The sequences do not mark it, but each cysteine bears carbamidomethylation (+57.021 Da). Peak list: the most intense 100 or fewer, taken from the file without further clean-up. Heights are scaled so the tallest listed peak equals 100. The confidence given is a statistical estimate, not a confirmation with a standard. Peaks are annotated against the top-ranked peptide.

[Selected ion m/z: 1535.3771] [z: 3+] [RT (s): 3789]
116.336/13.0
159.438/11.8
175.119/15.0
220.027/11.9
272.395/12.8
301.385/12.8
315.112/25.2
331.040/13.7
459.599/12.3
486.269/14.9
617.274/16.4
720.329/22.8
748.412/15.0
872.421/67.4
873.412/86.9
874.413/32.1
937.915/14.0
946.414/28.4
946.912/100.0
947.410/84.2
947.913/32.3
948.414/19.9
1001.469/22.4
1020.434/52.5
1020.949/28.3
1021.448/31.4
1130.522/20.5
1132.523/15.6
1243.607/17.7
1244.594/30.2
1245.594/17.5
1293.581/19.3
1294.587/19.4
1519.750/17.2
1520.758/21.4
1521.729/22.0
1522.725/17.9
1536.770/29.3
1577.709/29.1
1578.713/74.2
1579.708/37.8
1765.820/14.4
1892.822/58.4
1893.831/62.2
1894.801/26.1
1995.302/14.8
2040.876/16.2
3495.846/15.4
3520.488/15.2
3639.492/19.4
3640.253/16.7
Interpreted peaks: 175.119 [y1], 872.421 [y7], 1293.581 [y10], 1578.713 [y13], 1892.822 [y16], 946.912 [y16++], 1020.434 [y17++], 873.412 [b8], 1001.469 [b9], 1130.522 [b10], 1243.607 [b11], 1519.750 [b13], 937.915 [y16-H2O++], 315.112 [int(PGC)], 874.413 [b8 isotope], 947.410 [y16++ isotope], 947.913 [y16++ 2nd isotope], 948.414 [y16++ 3rd isotope], 1294.587 [y10 isotope], 1520.758 [b13 isotope], 1579.708 [y13 isotope], 1893.831 [y16 isotope]
Possible identities:
1) RPSYTNGPQEIYIQQGNGIFGMIFPGCPSTYQ(+0.98)EPQESQQR, likely
2) RPSYTNGPQEIYIQQGNGIFGMIFPGCPSTYQEPQESQQ(+0.98)R, long shot
The doubt is over which residue is modified.

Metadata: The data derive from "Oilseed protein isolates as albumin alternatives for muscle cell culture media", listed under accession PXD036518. Sample conditions: organism: Glycine max; material: soybean protein isolate; extract: alkaline extraction, acid precipitation, soluble at pH 7.2, ultrafiltration 3 kDa. Peptides were produced with trypsin as the protease. Note that the data were acquired on Orbitrap Exploris 480 with HCD fragmentation.